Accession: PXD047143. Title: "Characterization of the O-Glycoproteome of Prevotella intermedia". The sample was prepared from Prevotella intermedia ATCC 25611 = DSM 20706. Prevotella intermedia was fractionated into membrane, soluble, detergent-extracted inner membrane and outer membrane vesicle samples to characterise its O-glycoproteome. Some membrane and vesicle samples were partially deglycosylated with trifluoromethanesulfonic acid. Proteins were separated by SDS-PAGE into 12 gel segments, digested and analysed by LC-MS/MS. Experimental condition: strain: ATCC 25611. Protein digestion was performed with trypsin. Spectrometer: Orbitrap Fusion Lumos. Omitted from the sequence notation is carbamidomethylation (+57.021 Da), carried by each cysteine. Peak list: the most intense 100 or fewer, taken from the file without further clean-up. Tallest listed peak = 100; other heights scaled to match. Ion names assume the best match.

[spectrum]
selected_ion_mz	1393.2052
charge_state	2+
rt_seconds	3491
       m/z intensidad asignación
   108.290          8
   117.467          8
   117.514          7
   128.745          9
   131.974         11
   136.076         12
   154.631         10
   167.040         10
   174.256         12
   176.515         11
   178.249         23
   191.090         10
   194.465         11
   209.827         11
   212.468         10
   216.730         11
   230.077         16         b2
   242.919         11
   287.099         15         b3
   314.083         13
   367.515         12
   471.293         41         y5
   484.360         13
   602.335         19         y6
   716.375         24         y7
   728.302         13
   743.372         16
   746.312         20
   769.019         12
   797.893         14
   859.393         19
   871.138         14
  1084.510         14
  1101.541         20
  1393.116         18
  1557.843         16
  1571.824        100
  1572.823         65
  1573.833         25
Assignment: NDGITMQIGQAVPGFNEALLNMPVGAK (tentative)